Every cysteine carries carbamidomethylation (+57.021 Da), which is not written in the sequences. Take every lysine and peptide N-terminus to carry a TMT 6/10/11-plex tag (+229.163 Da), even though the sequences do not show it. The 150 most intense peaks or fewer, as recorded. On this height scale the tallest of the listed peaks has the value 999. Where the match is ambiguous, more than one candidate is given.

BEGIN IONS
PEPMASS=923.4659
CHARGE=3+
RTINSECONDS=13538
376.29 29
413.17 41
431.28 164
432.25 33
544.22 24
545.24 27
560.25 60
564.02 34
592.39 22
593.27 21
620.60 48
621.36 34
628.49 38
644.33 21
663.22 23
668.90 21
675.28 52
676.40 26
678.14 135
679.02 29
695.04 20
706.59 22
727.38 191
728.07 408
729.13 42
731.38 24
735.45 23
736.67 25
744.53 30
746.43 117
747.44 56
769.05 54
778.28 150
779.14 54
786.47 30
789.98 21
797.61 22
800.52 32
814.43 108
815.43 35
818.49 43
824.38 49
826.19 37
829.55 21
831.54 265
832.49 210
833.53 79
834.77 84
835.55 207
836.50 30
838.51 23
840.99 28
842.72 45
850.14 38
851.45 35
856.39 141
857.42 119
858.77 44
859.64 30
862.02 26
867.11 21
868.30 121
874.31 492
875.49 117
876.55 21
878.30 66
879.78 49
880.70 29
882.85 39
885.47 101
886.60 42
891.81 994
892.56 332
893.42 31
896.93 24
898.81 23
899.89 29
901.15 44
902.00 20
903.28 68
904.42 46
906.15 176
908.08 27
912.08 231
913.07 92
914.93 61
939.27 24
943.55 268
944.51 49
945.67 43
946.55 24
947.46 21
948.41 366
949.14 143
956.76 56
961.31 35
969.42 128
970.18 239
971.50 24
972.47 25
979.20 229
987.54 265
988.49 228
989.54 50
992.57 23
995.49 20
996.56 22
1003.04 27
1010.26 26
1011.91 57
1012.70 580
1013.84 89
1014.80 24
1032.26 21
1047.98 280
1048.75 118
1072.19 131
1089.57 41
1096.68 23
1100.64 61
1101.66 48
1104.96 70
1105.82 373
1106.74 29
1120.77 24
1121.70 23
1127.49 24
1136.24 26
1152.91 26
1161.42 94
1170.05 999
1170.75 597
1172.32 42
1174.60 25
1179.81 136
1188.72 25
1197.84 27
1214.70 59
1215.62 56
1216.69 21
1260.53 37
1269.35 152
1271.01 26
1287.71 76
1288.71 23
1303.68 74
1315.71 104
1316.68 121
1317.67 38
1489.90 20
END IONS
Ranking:
- M(+15.99)IHTPDADLDVTNILQADEPTTL	98%
Modified residues: oxidation on M1; Monoisotopic mass: 2767.3789 Da; Precursor error: -1.1 ppm; Backbone bonds with an ion: 10 of 22; Protein's organism: Rattus norvegicus; Measured neutral mass: 2767.376 Da; Peptide ends: one end was not made by the enzyme; Residues the ladder does not order: M1-D10, P20-L23
Annotation: 1170.05 is b19 2+, 891.81 is b14 2+, 874.31 is y8, 948.41 is b15 2+, 1047.98 is b17 2+, 987.54 is y9, 727.38 is b11 2+, 431.28 is y4, 778.28 is b12 2+, 856.39 is y8-H2O, 678.14 is b10 2+, 969.42 is y9-H2O, 746.43 is y7, 875.49 is y8 isotope, 1315.71 is y12, 834.77 is b13 2+, 1100.64 is y10, 560.25 is y5, 1214.70 is y11, 747.44 is y7 isotope, 1215.62 is y11 isotope, 675.28 is y6, 1101.66 is y10 isotope, 432.25 is y4 isotope, 676.40 is y6 isotope

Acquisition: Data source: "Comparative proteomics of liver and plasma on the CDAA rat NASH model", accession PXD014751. Sample from Rattus norvegicus. Protease used: trypsin. Data were collected with CID fragmentation on Orbitrap Fusion Lumos. Fragment masses are of low resolution, good to about 0.5 m/z.